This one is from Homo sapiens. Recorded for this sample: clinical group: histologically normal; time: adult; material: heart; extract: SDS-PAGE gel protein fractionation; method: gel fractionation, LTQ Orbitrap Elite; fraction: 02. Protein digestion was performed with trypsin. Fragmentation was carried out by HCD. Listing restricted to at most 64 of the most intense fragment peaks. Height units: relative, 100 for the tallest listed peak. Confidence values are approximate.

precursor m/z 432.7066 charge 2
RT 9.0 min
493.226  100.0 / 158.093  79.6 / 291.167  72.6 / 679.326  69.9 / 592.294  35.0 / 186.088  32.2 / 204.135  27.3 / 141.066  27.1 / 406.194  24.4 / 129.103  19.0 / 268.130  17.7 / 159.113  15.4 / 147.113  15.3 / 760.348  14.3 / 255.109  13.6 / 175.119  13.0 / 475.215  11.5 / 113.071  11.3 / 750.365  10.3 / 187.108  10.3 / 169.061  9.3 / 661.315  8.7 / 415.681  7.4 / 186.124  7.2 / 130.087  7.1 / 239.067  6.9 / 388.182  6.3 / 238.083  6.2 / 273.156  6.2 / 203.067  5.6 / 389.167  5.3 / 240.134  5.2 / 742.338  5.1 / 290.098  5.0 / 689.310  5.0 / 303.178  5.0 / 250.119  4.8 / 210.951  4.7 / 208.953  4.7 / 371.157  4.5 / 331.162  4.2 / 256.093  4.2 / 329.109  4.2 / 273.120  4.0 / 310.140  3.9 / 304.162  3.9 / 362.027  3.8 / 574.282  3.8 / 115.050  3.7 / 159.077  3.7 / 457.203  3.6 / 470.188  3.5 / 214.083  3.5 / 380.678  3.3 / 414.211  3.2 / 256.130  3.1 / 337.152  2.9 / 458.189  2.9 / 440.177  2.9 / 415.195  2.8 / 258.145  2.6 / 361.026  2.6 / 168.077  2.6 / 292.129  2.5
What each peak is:
147.113,y1
204.135,y2
291.167,y3
406.194,y4
493.226,y5
592.294,y6
679.326,y7
750.365,y8
186.088,b2
273.120,b3
129.103,y1-H2O
130.087,y1-NH3
186.124,y2-H2O
187.108,y2-NH3
273.156,y3-H2O
388.182,y4-H2O
389.167,y4-NH3
475.215,y5-H2O
574.282,y6-H2O
661.315,y7-H2O
331.162,y7-H2O(2+)
168.077,b2-H2O
169.061,b2-NH3
255.109,b3-H2O
256.093,b3-NH3
158.093,a2
141.066,internal AS-H2O
159.077,internal AS
203.067,internal SD
240.134,internal ASV-H2O
258.145,internal ASV
290.098,internal SDS
Best hit: NASVSDSGK (99%)
Error: +0.2 ppm
Matched intensity: 78%
Backbone bonds with an ion: 8 of 8
Source protein: Titin (TTN, Q8WZ42)
Organism: Homo sapiens
Order not fixed by the main ion series: none